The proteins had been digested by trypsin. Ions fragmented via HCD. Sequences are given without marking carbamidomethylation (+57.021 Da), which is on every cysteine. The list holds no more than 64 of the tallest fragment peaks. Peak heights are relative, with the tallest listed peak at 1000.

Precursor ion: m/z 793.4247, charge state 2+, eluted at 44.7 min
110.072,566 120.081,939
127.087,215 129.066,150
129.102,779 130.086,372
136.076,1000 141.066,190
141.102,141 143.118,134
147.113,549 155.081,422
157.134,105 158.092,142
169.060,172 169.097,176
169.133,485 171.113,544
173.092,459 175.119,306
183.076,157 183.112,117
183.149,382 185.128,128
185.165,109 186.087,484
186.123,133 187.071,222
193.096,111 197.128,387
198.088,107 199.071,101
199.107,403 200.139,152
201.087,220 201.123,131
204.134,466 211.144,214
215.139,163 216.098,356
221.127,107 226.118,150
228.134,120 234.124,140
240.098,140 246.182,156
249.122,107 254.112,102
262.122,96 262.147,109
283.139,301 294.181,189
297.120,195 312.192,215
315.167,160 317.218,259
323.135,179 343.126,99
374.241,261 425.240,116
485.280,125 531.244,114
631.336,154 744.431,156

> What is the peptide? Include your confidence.
TPLTDNSIIEQGLGK
ID confidence: confident

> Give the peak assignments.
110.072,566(?) 120.081,939(?)
127.087,215(?) 129.066,150(?)
129.102,779(y1-18) 130.086,372(y1-17)
136.076,1000(?) 141.066,190(?)
141.102,141(?) 143.118,134(?)
147.113,549(y1) 155.081,422(?)
157.134,105(?) 158.092,142(?)
169.060,172(?) 169.097,176(?)
169.133,485(?) 171.113,544(a2)
173.092,459(?) 175.119,306(?)
183.076,157(?) 183.112,117(?)
183.149,382(?) 185.128,128(?)
185.165,109(?) 186.087,484(?)
186.123,133(y2-18) 187.071,222(?)
193.096,111(?) 197.128,387(?)
198.088,107(?) 199.071,101(?)
199.107,403(b2) 200.139,152(?)
201.087,220(?) 201.123,131(?)
204.134,466(y2) 211.144,214(?)
215.139,163(?) 216.098,356(?)
221.127,107(?) 226.118,150(?)
228.134,120(internal-GLG) 234.124,140(?)
240.098,140(?) 246.182,156(?)
249.122,107(?) 254.112,102(?)
262.122,96(?) 262.147,109(?)
283.139,301(?) 294.181,189(b3-18)
297.120,195(?) 312.192,215(b3)
315.167,160(internal-NSI) 317.218,259(y3)
323.135,179(?) 343.126,99(?)
374.241,261(y4) 425.240,116(?)
485.280,125(?) 531.244,114(?)
631.336,154(y6) 744.431,156(y7)

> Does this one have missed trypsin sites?
It has none.

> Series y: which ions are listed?
y1, y2, y3, y4, y6 and y7.

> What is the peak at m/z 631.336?
m/z 631.336 represents y6, namely the last 6 residues (EQGLGK), charge 1+.